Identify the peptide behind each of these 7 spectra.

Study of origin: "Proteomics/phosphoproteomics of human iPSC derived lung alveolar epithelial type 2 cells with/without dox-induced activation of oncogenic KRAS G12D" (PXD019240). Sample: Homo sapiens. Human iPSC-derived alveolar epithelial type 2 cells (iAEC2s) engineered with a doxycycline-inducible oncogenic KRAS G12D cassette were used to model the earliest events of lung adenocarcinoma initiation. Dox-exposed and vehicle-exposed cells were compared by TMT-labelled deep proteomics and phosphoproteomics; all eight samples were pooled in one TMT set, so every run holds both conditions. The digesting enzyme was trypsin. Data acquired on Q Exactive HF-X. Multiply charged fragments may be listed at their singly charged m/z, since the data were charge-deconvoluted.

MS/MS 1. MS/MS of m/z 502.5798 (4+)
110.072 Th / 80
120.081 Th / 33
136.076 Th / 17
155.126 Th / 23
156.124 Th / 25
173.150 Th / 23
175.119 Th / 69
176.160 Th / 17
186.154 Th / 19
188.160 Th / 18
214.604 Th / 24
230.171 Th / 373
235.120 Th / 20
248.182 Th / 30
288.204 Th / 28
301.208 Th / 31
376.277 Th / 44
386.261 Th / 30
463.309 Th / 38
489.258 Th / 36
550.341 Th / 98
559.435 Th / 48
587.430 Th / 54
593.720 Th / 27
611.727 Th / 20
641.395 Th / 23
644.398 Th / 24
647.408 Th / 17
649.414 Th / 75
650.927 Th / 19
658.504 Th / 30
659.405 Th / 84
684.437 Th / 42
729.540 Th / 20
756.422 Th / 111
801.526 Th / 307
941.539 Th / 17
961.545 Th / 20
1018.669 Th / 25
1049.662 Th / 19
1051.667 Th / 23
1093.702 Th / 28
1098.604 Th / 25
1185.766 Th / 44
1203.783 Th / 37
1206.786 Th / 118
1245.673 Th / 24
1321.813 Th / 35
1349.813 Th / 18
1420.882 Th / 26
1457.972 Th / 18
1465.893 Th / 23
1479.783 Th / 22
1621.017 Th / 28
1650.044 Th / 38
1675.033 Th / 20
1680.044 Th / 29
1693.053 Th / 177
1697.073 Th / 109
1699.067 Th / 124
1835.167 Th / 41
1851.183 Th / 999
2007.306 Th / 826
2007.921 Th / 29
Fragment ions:
376.277 → y1+ +K[+229.1629]
463.309 → y2+ +S
550.341 → y3+ +S
649.414 → y4+ +V
1093.702 → y6+ +SK[+229.1629]
1206.786 → y7+ +I
1321.813 → y8+ +D
1420.882 → y9+ +V
587.430 → b1+ +[+229.1629]-K[+229.1629]
801.526 → b3+ +VD
1457.972 → b7+
559.435 → a1+
658.504 → a2+
2007.306 → p+
230.171 → intact tag
Candidate: [+229.1629]-K[+229.1629]VDISK[+229.1629]VSSK[+229.1629] [99%]
Backbone bonds with an ion: 8 of 9; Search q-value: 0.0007; Species: Homo sapiens

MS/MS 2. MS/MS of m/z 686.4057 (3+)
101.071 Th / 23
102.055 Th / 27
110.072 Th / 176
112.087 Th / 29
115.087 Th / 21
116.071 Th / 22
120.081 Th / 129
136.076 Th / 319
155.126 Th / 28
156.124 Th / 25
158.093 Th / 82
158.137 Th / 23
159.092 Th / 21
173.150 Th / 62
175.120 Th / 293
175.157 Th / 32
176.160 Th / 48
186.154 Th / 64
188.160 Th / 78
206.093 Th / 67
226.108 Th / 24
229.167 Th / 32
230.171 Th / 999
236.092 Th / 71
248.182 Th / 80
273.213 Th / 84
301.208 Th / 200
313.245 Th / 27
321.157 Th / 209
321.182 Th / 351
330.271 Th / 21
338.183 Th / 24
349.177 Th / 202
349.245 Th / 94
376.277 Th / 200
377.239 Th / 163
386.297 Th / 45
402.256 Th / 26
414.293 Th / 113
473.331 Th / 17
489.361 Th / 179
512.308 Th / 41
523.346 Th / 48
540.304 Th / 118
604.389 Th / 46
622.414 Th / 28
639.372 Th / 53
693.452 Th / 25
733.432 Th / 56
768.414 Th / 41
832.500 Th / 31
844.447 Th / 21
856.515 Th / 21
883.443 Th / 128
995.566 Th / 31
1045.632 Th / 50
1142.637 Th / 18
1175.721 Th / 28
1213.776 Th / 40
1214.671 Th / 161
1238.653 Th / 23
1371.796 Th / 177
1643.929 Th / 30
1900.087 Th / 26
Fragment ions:
376.277 → y1+ +K[+229.1629]
523.346 → y2+ +F
622.414 → y3+ +V
693.452 → y4+ +A
856.515 → y5+ +Y
1213.776 → y6+ +K[+229.1629]
1643.929 → y10+
301.208 → b1+ +[+229.1629]-A
414.293 → b2+ +L
844.447 → b6+
273.213 → a1+
386.297 → a2+
120.081 → Imm-F
136.076 → Imm-Y
230.171 → intact tag
Candidate: [+229.1629]-ALPSMDK[+229.1629]YAVFK[+229.1629] [99%]
Backbone bonds with an ion: 8 of 11; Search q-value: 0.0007; Species: Homo sapiens

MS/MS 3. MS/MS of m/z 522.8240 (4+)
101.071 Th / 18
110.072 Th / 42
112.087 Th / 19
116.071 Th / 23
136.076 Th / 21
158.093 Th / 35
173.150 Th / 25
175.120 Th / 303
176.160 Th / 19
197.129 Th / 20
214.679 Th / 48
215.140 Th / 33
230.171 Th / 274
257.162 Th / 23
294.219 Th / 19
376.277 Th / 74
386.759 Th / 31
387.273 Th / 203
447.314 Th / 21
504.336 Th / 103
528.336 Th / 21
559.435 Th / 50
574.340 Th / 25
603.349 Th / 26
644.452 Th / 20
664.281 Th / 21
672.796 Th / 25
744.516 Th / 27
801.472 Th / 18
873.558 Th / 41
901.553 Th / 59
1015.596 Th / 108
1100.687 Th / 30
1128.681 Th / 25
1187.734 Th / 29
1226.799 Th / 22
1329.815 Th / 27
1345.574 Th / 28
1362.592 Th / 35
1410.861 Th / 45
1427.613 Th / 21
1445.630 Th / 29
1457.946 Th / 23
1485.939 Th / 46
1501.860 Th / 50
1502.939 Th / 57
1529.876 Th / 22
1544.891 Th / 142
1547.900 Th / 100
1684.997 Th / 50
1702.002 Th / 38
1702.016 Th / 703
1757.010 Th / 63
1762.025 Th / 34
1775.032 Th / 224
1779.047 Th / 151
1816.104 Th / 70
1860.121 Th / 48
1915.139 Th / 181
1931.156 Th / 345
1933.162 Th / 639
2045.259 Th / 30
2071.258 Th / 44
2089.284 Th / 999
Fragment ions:
175.120 → y1+ +R
387.273 → y3+ +LV
603.349 → y5+ +TD
1187.734 → y8+ +NLK[+229.1629]
1501.860 → y11+ +GQE
294.219 → b1++ +[+229.1629]-K[+229.1629]
644.452 → b2+ +G
386.759 → b3++ +Q
901.553 → b4+ +E
1015.596 → b5+ +N
1128.681 → b6+ +L
1485.939 → b7+ +K[+229.1629]
1702.016 → b9+ +TD
158.093 → y1-NH3+
257.162 → y2-NH3+
1684.997 → b9-NH3+
559.435 → a1+
744.516 → a3+
873.558 → a4+
1100.687 → a6+
1457.946 → a7+
574.340 → int(K[+229.1629]TD)
101.071 → Imm-Q
112.087 → Imm-R-NH3
230.171 → intact tag
Candidate: [+229.1629]-K[+229.1629]GQENLK[+229.1629]TDLVR [99%]
Backbone bonds with an ion: 9 of 11; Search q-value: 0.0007; Species: Homo sapiens

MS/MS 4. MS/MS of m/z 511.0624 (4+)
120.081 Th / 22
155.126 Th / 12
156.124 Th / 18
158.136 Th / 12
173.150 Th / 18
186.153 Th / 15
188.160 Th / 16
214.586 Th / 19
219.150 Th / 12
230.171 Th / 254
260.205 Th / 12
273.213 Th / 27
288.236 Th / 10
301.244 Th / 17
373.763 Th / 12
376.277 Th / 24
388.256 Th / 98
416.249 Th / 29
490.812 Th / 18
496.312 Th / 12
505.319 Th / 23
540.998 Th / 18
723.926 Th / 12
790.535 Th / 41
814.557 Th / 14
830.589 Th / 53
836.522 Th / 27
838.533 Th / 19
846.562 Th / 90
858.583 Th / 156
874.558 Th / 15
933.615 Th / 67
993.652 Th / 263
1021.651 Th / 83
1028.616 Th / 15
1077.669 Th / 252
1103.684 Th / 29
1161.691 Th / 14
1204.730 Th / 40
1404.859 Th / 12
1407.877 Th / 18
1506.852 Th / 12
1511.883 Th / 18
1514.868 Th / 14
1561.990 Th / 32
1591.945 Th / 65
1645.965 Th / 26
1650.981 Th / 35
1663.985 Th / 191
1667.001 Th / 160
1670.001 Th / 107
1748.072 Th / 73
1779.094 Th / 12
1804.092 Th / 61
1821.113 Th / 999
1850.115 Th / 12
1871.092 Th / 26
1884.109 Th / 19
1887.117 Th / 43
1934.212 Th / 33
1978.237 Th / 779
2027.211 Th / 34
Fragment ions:
376.277 → y1+ +K[+229.1629]
505.319 → y2+ +E
933.615 → y4+ +AK[+229.1629]
416.249 → b1+ +[+229.1629]-W
874.558 → b3+ +K[+229.1629]T
1103.684 → y6-CH4SO+
1204.730 → y7-CH4SO+
1561.990 → y8-CH4SO+
388.256 → a1+
846.562 → a3+
230.171 → intact tag
Candidate: [+229.1629]-WK[+229.1629]TM[+15.9949]SAK[+229.1629]EK[+229.1629] [90%]
Backbone bonds with an ion: 5 of 8; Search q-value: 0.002

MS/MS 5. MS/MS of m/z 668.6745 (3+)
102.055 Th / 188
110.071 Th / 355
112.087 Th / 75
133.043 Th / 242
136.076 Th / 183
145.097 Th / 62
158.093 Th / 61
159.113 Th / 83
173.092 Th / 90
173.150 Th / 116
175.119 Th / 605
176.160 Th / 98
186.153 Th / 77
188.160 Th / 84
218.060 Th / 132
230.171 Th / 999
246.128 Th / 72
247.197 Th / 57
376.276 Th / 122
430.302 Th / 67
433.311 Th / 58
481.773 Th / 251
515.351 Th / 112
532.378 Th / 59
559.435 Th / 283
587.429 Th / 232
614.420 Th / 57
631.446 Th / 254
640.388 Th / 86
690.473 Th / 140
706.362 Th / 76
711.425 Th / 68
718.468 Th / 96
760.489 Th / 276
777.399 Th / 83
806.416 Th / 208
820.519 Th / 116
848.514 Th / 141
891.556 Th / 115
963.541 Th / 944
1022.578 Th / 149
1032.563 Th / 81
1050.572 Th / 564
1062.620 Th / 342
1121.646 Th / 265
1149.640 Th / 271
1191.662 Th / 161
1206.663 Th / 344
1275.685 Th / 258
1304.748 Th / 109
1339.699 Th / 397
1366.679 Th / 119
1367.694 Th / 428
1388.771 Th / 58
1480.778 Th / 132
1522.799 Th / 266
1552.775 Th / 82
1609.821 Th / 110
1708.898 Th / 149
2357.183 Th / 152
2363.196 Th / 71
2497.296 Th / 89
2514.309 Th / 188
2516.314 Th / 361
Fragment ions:
376.276 → y1+ +K[+229.1629]
640.388 → y3+ +TY
711.425 → y4+ +A
706.362 → b4+
777.399 → b5+ +A
102.055 → Imm-E
110.071 → Imm-H
136.076 → Imm-Y
230.171 → intact tag
Candidate: [+229.1629]-EAFEAYTDHATYK[+229.1629] [90%]
Backbone bonds with an ion: 5 of 12; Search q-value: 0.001; Species: Homo sapiens

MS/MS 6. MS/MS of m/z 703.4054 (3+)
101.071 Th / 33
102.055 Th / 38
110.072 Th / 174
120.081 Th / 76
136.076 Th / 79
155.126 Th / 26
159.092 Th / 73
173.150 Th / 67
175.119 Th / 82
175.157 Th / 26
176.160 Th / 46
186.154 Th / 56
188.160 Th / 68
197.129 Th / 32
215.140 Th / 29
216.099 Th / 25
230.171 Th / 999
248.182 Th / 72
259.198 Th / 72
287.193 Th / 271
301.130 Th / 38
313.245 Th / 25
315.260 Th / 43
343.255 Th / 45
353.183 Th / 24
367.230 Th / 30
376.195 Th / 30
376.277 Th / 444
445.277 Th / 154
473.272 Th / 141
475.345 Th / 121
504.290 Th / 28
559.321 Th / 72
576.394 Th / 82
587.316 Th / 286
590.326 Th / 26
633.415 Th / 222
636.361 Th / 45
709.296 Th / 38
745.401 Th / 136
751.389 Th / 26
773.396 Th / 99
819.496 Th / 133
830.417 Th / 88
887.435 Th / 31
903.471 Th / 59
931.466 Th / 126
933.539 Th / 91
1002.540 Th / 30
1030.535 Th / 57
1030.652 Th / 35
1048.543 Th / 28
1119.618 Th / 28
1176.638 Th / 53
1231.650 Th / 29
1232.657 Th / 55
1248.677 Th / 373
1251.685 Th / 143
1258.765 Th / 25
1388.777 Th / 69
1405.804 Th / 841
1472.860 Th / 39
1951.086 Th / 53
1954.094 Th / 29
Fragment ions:
376.277 → y1+ +K[+229.1629]
636.361 → y3+ +ME
751.389 → y4+ +D
376.195 → y4++
343.255 → b1+ +[+229.1629]-L
1030.652 → b5+
1258.765 → b7+ +VE
1472.860 → b9+ +VD
315.260 → a1+
102.055 → Imm-E
230.171 → intact tag
Candidate: [+229.1629]-LC[+57.0215]GLK[+229.1629]VEVDMEK[+229.1629] [90%]
Backbone bonds with an ion: 6 of 11; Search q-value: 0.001; Species: Homo sapiens

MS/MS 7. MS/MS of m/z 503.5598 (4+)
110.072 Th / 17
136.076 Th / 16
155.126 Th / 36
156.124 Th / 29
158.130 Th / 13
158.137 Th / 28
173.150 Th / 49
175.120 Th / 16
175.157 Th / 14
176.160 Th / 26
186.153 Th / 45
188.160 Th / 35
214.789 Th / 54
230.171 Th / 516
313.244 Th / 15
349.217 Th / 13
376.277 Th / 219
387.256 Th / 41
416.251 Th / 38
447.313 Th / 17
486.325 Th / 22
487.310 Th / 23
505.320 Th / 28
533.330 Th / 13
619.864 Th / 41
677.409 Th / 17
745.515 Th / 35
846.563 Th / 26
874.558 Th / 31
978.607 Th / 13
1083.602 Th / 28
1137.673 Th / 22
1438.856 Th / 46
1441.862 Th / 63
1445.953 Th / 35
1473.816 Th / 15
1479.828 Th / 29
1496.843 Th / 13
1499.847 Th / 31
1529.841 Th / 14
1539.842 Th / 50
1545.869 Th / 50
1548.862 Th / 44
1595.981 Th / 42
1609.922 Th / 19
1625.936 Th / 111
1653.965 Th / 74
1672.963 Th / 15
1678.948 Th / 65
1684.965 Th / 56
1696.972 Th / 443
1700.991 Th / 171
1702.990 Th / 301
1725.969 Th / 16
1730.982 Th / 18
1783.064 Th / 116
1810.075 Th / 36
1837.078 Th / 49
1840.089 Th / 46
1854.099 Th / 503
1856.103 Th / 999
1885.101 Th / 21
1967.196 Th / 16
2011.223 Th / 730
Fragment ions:
376.277 → y1+ +K[+229.1629]
505.320 → y2+ +E
1137.673 → y6+
619.864 → y7++ +T
1595.981 → y8+ +K[+229.1629]
416.251 → b1+ +[+229.1629]-W
387.256 → b2++ +K[+229.1629]
874.558 → b3+ +T
487.310 → y2-H2O+
745.515 → a2+
846.563 → a3+
2011.223 → p+
230.171 → intact tag
Candidate: [+229.1629]-WK[+229.1629]TMSGK[+229.1629]EK[+229.1629] [90%]
Backbone bonds with an ion: 5 of 8; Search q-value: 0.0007; Species: Homo sapiens